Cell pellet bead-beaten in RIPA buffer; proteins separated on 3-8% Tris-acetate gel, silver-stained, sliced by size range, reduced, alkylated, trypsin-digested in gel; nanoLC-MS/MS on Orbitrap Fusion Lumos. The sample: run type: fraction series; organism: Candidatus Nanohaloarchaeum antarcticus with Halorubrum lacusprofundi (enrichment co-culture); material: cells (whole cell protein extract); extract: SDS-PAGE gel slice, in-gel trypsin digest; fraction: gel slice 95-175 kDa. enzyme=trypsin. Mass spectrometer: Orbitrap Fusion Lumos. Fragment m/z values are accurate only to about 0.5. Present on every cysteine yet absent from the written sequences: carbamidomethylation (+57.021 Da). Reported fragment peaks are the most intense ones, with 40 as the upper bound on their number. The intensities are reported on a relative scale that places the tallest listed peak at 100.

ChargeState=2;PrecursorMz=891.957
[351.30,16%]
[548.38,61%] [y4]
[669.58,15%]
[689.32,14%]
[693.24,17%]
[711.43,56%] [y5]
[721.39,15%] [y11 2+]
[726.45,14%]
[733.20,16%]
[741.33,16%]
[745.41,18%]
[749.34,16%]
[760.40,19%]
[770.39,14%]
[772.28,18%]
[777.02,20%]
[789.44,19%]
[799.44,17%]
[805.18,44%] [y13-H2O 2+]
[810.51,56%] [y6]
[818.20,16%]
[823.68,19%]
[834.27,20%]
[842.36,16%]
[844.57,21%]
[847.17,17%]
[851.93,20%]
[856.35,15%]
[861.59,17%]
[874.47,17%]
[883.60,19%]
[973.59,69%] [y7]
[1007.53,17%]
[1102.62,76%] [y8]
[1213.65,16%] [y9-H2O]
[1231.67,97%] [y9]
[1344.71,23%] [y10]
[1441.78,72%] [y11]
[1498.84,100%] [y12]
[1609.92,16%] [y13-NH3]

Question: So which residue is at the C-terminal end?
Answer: Arginine [R].

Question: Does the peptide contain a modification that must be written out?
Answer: Modifications to report: none.

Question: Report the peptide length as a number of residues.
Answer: The peptide is 15 residues long.

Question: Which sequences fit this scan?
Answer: GVQGPIEEYVYPIYR [near certain, 99%]